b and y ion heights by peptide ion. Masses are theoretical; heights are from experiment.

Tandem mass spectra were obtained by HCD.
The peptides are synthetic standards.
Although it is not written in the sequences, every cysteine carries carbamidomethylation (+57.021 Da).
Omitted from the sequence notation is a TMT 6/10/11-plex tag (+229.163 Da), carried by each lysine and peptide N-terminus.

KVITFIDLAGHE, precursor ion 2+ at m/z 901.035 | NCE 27
m/z 1516.950 (27) <b10>;
m/z 1459.929 (32) <b9>;
m/z 1388.892 (24) <b8>;
m/z 1275.808 (48) <b7>;
m/z 1160.781 (19) <b6>;
m/z 1047.697 (11) <b5>;
m/z 1002.489 (9) <y9>;
m/z 827.508 (100) <b11++>;
m/z 799.581 (19) <b3>;
m/z 758.979 (47) <b10++>;
m/z 730.468 (51) <b9++>;
m/z 694.950 (36) <b8++>;
m/z 686.497 (12) <b2>;
m/z 641.289 (24) <y6>;
m/z 638.407 (52) <b7++>;
m/z 587.428 (32) <b1>;
m/z 580.894 (9) <b6++>;
m/z 526.262 (46) <y5>;
m/z 413.178 (44) <y4>;
m/z 342.141 (92) <y3>;
m/z 285.119 (83) <y2>

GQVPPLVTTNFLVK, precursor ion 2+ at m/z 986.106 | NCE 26
m/z 1457.893 (50) <y11>;
m/z 729.450 (38) <y11++>;
m/z 514.319 (100) <b3>;
m/z 415.250 (25) <b2>;
m/z 376.276 (25) <y1>

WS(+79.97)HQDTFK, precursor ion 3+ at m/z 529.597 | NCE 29
m/z 867.477 (10) <y5>;
m/z 739.419 (87) <y4>;
m/z 624.392 (78) <y3>;
m/z 583.248 (4) <b2>;
m/z 532.724 (13) <b6++>;
m/z 523.344 (90) <y2>;
m/z 482.200 (32) <b5++>;
m/z 434.242 (13) <y5++>;
m/z 424.686 (38) <b4++>;
m/z 376.276 (100) <y1>;
m/z 360.657 (13) <b3++>;
m/z 312.700 (3) <y3++>;
m/z 262.176 (2) <y2++>

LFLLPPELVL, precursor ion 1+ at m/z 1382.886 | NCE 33
m/z 1251.791 (2) <b9>;
m/z 1152.723 (1) <b8>;
m/z 1039.639 (2) <b7>;
m/z 813.544 (3) <b5>;
m/z 780.487 (2) <y7>;
m/z 716.491 (89) <b4>;
m/z 667.403 (56) <y6>;
m/z 603.407 (100) <b3>;
m/z 570.350 (3) <y5>;
m/z 490.323 (42) <b2>;
m/z 343.254 (16) <b1>

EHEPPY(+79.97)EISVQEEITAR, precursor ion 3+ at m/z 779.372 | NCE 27
m/z 1032.532 (73) <y9>;
m/z 945.500 (32) <y8>;
m/z 856.401 (81) <y14++>;
m/z 846.432 (61) <y7>;
m/z 718.373 (43) <y6>;
m/z 696.308 (36) <b9++>;
m/z 652.792 (88) <b8++>;
m/z 625.314 (87) <b3>;
m/z 596.250 (100) <b7++>;
m/z 589.330 (20) <y5>;
m/z 531.728 (30) <b6++>;
m/z 496.272 (15) <b2>;
m/z 460.288 (14) <y4>;
m/z 423.719 (9) <y7++>;
m/z 361.687 (20) <b4++>;
m/z 347.204 (21) <y3>;
m/z 175.119 (26) <y1>

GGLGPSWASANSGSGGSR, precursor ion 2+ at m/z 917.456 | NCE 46
m/z 955.520 (8) <b8>;
m/z 950.429 (11) <y11>;
m/z 884.483 (12) <b7>;
m/z 879.391 (13) <y10>;
m/z 792.359 (8) <y9>;
m/z 721.322 (5) <y8>;
m/z 698.403 (37) <b6>;
m/z 611.371 (5) <b5>;
m/z 607.279 (12) <y7>;
m/z 520.247 (12) <y6>;
m/z 514.319 (59) <b4>;
m/z 463.226 (7) <y5>;
m/z 457.297 (51) <b3>;
m/z 376.194 (13) <y4>;
m/z 344.213 (100) <b2>;
m/z 319.172 (4) <y3>;
m/z 287.192 (39) <b1>;
m/z 262.151 (7) <y2>;
m/z 175.119 (36) <y1>

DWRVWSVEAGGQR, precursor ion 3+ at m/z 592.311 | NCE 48
m/z 1088.548 (9) <y10>;
m/z 1059.557 (2) <b6>;
m/z 989.480 (12) <y9>;
m/z 803.401 (28) <y8>;
m/z 786.446 (8) <b4>;
m/z 716.369 (24) <y7>;
m/z 715.868 (10) <y12++>;
m/z 708.367 (3) <b10++>;
m/z 687.378 (7) <b3>;
m/z 679.856 (3) <b9++>;
m/z 644.338 (23) <b8++>;
m/z 622.828 (1) <y11++>;
m/z 617.300 (26) <y6>;
m/z 579.817 (8) <b7++>;
m/z 531.276 (23) <b2>;
m/z 530.282 (31) <b6++>;
m/z 488.258 (51) <y5>;
m/z 486.766 (5) <b5++>;
m/z 417.220 (19) <y4>;
m/z 393.727 (4) <b4++>;
m/z 360.199 (6) <y3>;
m/z 345.197 (100) <b1>;
m/z 344.192 (32) <b3++>;
m/z 303.178 (4) <y2>;
m/z 175.119 (77) <y1>

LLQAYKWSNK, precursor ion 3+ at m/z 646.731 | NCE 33
m/z 818.497 (13) <b5>;
m/z 798.469 (100) <y9++>;
m/z 781.958 (31) <b9++>;
m/z 763.430 (51) <y4>;
m/z 741.927 (46) <y8++>;
m/z 724.937 (19) <b8++>;
m/z 681.421 (44) <b7++>;
m/z 677.898 (68) <y7++>;
m/z 655.434 (28) <b4>;
m/z 588.381 (95) <b6++>;
m/z 584.397 (36) <b3>;
m/z 577.351 (55) <y3>;
m/z 560.848 (32) <y5++>;
m/z 490.319 (26) <y2>;
m/z 456.338 (48) <b2>;
m/z 376.276 (62) <y1>;
m/z 343.254 (99) <b1>

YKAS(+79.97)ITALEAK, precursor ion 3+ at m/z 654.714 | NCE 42
m/z 974.608 (4) <y7>;
m/z 861.524 (17) <y6>;
m/z 821.529 (6) <b3>;
m/z 760.477 (23) <y5>;
m/z 750.491 (9) <b2>;
m/z 689.440 (31) <y4>;
m/z 576.355 (62) <y3>;
m/z 447.313 (100) <y2>;
m/z 411.268 (27) <b3++>;
m/z 393.234 (27) <b1>;
m/z 376.276 (68) <y1>;
m/z 375.749 (31) <b2++>

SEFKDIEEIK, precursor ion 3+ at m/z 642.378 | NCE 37
m/z 1436.767 (4) <b8>;
m/z 1307.725 (3) <b7>;
m/z 1178.682 (3) <b6>;
m/z 1065.598 (4) <b5>;
m/z 975.556 (10) <y6>;
m/z 860.529 (35) <y5>;
m/z 804.966 (7) <y9++>;
m/z 775.429 (13) <b9++>;
m/z 747.445 (17) <y4>;
m/z 740.445 (11) <y8++>;
m/z 718.887 (37) <b8++>;
m/z 666.911 (6) <y7++>;
m/z 654.366 (23) <b7++>;
m/z 618.402 (17) <y3>;
m/z 593.313 (5) <b3>;
m/z 589.845 (14) <b6++>;
m/z 533.303 (100) <b5++>;
m/z 489.360 (20) <y2>;
m/z 475.789 (5) <b4++>;
m/z 446.245 (16) <b2>;
m/z 376.276 (29) <y1>;
m/z 317.202 (8) <b1>

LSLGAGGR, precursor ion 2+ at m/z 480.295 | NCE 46
m/z 671.429 (8) <b5>;
m/z 617.337 (18) <y7>;
m/z 600.392 (43) <b4>;
m/z 543.370 (10) <b3>;
m/z 530.305 (10) <y6>;
m/z 430.286 (50) <b2>;
m/z 417.220 (11) <y5>;
m/z 360.199 (8) <y4>;
m/z 343.254 (24) <b1>;
m/z 289.162 (8) <y3>;
m/z 232.140 (6) <y2>;
m/z 175.119 (100) <y1>

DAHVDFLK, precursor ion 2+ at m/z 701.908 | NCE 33
m/z 1058.620 (27) <y7>;
m/z 1027.541 (20) <b7>;
m/z 987.582 (27) <y6>;
m/z 914.457 (23) <b6>;
m/z 850.524 (43) <y5>;
m/z 767.389 (86) <b5>;
m/z 751.455 (64) <y4>;
m/z 652.362 (40) <b4>;
m/z 636.428 (100) <y3>;
m/z 553.293 (77) <b3>;
m/z 529.813 (5) <y7++>;
m/z 494.295 (8) <y6++>;
m/z 489.360 (25) <y2>;
m/z 416.234 (54) <b2>;
m/z 384.198 (6) <b5++>;
m/z 376.276 (53) <y1>;
m/z 345.197 (65) <b1>